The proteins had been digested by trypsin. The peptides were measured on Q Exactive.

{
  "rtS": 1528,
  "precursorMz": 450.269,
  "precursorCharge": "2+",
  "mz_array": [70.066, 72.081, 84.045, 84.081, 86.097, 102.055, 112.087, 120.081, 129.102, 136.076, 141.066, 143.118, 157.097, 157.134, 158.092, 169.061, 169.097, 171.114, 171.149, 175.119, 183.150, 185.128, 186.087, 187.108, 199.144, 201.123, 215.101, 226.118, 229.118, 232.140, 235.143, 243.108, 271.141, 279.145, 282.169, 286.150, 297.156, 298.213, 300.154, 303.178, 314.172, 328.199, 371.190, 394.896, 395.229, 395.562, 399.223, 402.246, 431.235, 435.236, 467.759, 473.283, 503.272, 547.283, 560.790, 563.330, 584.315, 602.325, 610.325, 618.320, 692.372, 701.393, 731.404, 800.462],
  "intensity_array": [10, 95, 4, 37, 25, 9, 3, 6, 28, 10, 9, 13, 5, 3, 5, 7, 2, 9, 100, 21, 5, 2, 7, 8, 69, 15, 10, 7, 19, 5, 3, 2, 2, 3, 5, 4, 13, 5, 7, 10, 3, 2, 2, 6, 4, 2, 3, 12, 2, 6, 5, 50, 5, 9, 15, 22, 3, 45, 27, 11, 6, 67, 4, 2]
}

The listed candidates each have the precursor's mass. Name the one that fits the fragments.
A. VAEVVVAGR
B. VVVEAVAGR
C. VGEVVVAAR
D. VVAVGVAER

Answer: B

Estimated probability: 99%
Fragment ions:
imm. V	72.081
imm. E-H2O	84.045
imm. E	102.055
imm. R-NH3	112.087
internal-AV-CO	143.118
y1-NH3	158.092
internal-AV	171.114
a2	171.149
y1	175.119
b2	199.144
internal-VE-CO	201.123
internal-VE	229.118
y2	232.140
y3-NH3	286.150
b3	298.213
internal-VEA	300.154
y3	303.178
internal-EAVA	371.190
internal-VVEA	399.223
y4	402.246
y5	473.283
y6-H2O	584.315
y6	602.325
y7	701.393
y8	800.462